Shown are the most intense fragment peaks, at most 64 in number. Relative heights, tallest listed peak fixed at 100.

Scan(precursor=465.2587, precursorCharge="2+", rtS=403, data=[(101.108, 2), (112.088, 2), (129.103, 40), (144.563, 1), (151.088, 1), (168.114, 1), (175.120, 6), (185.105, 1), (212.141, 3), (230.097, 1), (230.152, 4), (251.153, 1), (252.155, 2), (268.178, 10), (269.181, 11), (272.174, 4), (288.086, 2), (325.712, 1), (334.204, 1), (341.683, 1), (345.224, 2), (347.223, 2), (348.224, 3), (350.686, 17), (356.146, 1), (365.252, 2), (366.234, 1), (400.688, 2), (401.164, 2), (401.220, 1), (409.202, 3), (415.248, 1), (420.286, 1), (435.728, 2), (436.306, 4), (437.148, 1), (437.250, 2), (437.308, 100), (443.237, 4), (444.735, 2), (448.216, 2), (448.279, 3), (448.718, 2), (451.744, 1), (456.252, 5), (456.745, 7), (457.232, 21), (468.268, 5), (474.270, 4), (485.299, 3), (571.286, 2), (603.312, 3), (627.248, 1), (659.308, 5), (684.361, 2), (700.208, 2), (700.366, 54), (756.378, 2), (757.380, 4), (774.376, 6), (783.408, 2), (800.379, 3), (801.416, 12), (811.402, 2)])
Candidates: {"KTPEEVAR": "near certain"}
PTMs: none; Calculated monoisotopic mass: 928.4978 Da; Matched intensity: 31%; Bonds covered: 7 of 7; Source protein: Small ribosomal subunit protein uS5 (rpsE, A0A1M6G9G6); Protein positions: 148-155; Measured neutral mass: 928.503 Da; Peptide ends: one end was not made by the enzyme
What each peak is: 700.366 is y6 | 350.686 is y6²⁺ | 801.416 is y7 | 456.745 is precursor-NH3²⁺ | 175.120 is y1 | 456.252 is b4 | 474.270 is y4 | 230.152 is b2 | 603.312 is y5 | 212.141 is b2-H2O | 783.408 is y7-H2O | 101.108 is a1 | 345.224 is y3 | 112.088 is imm. R-NH3 | 684.361 is b6 | 356.146 is int PEE | 341.683 is y6-H2O²⁺

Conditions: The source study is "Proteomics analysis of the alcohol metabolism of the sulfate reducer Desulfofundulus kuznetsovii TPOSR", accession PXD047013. Taxonomy: Desulfofundulus sp. TPOSR. Enzymatic digestion was performed using trypsin. The fragmentation method was HCD, and the measurements were made on Orbitrap Exploris 480.